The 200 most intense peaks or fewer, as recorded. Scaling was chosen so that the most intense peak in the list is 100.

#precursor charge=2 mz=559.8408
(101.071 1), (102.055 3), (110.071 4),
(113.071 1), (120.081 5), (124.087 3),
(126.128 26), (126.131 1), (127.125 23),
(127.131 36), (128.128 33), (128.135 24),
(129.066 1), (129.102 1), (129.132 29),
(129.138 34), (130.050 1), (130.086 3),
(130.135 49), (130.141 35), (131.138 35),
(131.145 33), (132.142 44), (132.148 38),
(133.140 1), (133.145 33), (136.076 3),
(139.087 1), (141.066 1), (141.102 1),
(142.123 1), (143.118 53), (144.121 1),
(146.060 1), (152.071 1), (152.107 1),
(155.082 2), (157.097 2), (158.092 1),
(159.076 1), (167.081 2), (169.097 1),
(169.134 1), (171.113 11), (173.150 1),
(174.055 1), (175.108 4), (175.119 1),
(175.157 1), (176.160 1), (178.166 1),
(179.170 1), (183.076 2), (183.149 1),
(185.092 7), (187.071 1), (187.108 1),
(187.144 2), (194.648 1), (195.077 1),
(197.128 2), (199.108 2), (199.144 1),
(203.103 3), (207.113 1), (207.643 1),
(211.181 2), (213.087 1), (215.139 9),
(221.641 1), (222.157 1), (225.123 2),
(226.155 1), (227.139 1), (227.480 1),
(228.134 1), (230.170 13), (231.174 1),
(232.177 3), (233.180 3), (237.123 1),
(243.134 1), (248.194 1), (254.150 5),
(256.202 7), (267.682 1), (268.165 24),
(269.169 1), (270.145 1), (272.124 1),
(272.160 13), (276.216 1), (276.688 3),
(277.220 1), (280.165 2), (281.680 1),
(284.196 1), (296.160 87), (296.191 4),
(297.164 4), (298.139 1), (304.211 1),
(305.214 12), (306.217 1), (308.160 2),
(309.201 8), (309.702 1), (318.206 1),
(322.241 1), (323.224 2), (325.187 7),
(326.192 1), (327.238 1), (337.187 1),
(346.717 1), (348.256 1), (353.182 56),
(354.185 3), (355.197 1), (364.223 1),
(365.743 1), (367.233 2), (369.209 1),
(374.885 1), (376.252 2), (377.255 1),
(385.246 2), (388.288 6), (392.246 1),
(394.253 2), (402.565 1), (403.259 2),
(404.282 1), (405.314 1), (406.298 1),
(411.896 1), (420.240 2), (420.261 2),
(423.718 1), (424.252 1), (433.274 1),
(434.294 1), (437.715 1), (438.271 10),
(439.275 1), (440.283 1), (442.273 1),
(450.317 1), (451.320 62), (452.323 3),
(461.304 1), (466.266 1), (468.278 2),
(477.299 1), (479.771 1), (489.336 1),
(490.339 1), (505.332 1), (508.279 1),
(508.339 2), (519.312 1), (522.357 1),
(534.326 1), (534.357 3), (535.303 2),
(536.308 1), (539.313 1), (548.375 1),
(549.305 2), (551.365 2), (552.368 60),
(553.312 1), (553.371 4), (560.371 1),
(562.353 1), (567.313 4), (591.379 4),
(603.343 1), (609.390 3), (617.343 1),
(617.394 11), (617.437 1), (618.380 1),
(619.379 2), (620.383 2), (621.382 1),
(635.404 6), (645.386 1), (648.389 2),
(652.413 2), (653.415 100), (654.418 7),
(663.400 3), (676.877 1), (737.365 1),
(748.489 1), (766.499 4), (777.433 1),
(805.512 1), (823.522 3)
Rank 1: (ac)-IAQLAEK(tmtpro)
Estimated confidence: very likely, 85%
Modifications: acetylation on the N-terminus and a TMTpro tag on K7
Molecular formula: C44[13C]7H88N10[15N]2O15
Precursor mass error: +0.3 ppm
Intensity explained: 44%
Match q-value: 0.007
From protein: MutS protein homolog 4 (Msh4, Q99MT2)
Location: 538-544
Protein's organism: Mus musculus
Measured neutral mass: 1117.667 Da
Stretches of unproven order: I1-A2
Interpreted peaks:
imm Q 101.071
imm E 102.055
reporter 126.128
reporter 126.131
reporter 127.125
reporter 127.131
reporter 128.128
reporter 128.135
reporter 129.132
reporter 129.138
reporter 130.135
reporter 130.141
reporter 131.138
reporter 131.145
reporter 132.142
reporter 132.148
reporter 133.140
reporter 133.145
a2 199.144
b2 227.139
whole tag 305.214
whole tag isotope 306.217
b3-H2O 337.187
b3 355.197
y1-NH3 434.294
a4 440.283
y1 451.320
y1 isotope 452.323
b4 468.278
b5 539.313
y2-H2O 562.353

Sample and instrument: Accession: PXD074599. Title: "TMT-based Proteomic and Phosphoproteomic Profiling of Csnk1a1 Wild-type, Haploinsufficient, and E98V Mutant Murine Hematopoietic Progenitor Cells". The sample was taken from Mus musculus. Sample conditions: material: hematopoietic progenitor cells; extract: total proteome; mixed genotypes: Csnk1a1 wild type, heterozygous floxed, haploinsufficient, E98V mutant; fraction: 28. Digested with trypsin. Mass spectrometer Orbitrap Exploris 480, fragmentation HCD.